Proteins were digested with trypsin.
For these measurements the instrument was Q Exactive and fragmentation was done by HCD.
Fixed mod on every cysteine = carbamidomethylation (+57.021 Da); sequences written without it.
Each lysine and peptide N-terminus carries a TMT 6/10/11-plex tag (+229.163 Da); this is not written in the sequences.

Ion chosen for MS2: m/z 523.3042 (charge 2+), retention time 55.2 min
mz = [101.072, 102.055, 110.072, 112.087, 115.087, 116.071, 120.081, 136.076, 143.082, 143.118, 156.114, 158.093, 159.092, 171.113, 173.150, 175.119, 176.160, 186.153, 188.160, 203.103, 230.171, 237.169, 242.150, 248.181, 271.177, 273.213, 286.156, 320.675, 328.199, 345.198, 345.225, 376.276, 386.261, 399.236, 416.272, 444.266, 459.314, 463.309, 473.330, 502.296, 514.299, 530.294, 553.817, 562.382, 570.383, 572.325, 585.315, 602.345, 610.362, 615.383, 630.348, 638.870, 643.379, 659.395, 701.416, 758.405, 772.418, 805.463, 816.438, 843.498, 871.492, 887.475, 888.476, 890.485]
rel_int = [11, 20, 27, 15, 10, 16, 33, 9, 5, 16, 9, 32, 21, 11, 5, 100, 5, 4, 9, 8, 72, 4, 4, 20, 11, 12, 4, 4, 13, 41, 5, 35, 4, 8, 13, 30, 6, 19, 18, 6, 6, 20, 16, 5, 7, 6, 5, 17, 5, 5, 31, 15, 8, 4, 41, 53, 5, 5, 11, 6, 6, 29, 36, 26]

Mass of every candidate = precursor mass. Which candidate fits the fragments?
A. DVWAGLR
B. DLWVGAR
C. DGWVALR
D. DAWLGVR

Option A.

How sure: firm, 99%
Fragment annotation: 175.119 -> y_1 | 230.171 -> tag ion | 758.405 -> b_5 | 345.198 -> b_1 | 701.416 -> y_6 | 158.093 -> y_1-NH3 | 630.348 -> b_3 | 444.266 -> b_2 | 159.092 -> imm(W) | 602.345 -> y_5 | 143.118 -> GL-CO internal | 112.087 -> imm(R-NH3) | 416.272 -> a_2 | 328.199 -> y_3-NH3 | 171.113 -> GL internal | 271.177 -> y_2-NH3 | 399.236 -> y_4-NH3 | 843.498 -> a_6 | 871.492 -> b_6 | 514.299 -> precursor-H2O^2+ | 345.225 -> y_3 | 585.315 -> y_5-NH3 | 286.156 -> VW internal | 242.150 -> AGL internal